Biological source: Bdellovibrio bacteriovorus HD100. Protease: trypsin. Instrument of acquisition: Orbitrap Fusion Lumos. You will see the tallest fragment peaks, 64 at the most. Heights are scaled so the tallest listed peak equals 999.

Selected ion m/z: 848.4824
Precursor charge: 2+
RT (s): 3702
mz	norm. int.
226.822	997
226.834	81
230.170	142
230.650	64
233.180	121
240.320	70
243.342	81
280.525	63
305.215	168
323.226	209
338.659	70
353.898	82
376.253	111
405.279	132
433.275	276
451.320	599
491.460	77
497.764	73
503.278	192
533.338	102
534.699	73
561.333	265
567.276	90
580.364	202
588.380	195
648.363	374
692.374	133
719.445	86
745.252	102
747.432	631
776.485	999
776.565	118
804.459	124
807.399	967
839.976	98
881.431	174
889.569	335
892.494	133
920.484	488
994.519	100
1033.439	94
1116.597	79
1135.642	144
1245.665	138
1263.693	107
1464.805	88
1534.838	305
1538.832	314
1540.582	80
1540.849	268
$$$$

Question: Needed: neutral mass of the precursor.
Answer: 1694.950 Da; that is (m/z − 1.00728) times 2.

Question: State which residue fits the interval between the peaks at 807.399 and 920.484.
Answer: The step is 113.085; leucine or isoleucine (L/I) has residue mass 113.084 and matches it.

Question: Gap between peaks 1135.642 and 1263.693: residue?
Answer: A difference of 128.051 is observed; it matches glutamine (Q), residue mass 128.059.

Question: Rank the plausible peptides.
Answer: (+304.21)-QQMDLPVEK(+304.21)
Conf.: very strong
Could also be: none in contention

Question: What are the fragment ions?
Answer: 305.22 = whole tag | 405.28 = a1 | 433.28 = b1 | 451.32 = y1 | 533.34 = a2 | 561.33 = b2 | 580.36 = y2 | 692.37 = b3 | 776.49 = y4 | 807.40 = b4 | 839.98 = precursor-NH3++ | 889.57 = y5 | 892.49 = a5 | 920.48 = b5 | 1116.60 = b7 | 1135.64 = y7 | 1263.69 = y8

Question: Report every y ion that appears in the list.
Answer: y1, y2, y4, y5, y7 and y8.

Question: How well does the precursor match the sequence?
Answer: The computed m/z is 848.4834; the error is therefore -1.2 ppm.

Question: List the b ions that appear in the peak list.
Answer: b1, b2, b3, b4, b5 and b7.